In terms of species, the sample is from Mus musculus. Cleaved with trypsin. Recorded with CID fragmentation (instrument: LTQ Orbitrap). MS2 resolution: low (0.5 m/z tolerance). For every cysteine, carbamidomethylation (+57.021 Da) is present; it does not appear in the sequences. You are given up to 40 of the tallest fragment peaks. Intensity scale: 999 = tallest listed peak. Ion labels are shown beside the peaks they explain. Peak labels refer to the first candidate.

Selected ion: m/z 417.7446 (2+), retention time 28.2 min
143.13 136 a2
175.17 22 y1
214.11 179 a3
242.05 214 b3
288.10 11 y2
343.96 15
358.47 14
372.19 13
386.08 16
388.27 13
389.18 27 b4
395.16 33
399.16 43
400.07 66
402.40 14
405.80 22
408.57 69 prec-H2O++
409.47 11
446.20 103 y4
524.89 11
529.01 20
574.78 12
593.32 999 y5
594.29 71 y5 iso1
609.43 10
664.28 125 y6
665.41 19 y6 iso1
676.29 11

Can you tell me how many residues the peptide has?
The peptide is 8 residues long.

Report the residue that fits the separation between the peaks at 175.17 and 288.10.
Observed difference: 112.93. Matching residue: leucine or isoleucine (L/I). Residue mass: 113.08.

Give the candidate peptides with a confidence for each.
LGAFSALR
Confidence in the match: very strong

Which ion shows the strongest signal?
Assignment for m/z 593.32: y5, i.e. the last 5 residues (FSALR), charge 1+.

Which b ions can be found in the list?
b3 and b4.

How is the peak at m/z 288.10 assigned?
m/z 288.10 is identified as y2, representing the last 2 residues (LR), charge 1+.

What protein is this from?
Uncharacterized protein (Gm10827, Q3V0D3), residues 73 to 80.